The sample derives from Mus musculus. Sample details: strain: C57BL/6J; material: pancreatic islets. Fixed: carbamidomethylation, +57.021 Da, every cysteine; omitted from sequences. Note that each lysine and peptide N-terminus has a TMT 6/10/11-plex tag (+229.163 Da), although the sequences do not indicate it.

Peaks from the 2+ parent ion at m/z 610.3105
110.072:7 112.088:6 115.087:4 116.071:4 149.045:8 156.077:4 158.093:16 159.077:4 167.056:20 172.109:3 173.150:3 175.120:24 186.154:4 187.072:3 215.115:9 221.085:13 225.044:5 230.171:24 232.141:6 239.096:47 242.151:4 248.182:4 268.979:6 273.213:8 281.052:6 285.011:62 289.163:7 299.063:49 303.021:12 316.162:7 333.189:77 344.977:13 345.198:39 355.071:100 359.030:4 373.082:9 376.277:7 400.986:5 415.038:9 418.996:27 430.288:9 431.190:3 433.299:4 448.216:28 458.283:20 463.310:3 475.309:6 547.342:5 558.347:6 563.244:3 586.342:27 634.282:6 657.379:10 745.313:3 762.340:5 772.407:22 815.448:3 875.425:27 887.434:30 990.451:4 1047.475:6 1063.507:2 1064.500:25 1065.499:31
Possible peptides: {"DLQAN(deam)DTGR": "99%"}
PTMs: deamidation on N5
Calculated mass: 1218.6043 Da
Organism: Mus musculus
Order not shown by the fragments: none
Explained peaks: 112.088 -> imm. R-NH3, 158.093 -> y1-NH3, 175.120 -> y1, 215.115 -> y2-NH3, 230.171 -> whole tag, 232.141 -> y2, 316.162 -> y3-NH3, 333.189 -> y3, 345.198 -> b1, 430.288 -> a2, 431.190 -> y4-NH3, 448.216 -> y4, 458.283 -> b2, 558.347 -> a3, 563.244 -> y5, 586.342 -> b3, 634.282 -> y6, 657.379 -> b4, 745.313 -> y7-NH3, 762.340 -> y7, 772.407 -> b5, 875.425 -> y8, 887.434 -> b6